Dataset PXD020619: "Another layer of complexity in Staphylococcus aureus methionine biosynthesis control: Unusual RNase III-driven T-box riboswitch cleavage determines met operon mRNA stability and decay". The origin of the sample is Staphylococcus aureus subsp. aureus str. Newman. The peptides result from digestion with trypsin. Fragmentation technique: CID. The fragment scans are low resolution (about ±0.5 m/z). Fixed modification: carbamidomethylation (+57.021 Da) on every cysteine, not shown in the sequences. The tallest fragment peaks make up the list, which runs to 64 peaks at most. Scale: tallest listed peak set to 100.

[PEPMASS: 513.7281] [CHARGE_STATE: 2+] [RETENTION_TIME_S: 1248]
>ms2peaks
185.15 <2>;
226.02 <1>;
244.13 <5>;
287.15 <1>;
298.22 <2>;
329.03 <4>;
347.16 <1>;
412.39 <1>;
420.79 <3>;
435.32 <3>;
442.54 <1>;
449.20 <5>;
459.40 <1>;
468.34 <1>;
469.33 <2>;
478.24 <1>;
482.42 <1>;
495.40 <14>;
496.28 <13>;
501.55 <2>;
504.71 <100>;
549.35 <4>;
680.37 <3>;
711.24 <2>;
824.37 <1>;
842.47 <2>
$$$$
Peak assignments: 185.15 y1 | 298.22 y2 | 329.03 b3-H2O | 347.16 b3 | 420.79 y6++ | 435.32 y3 | 449.20 y7++ | 504.71 precursor-H2O++ | 549.35 y4 | 680.37 y5 | 711.24 b6-H2O | 824.37 b7-H2O | 842.47 b7
Candidate peptides:
* EGCMNHLR(+10) (99%)
Modifications: a heavy SILAC label on R8
Chemical formula: C33[13C]6H65N11[15N]4O13S2
Error: +0.6 ppm
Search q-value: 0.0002
Stretches of unproven order: none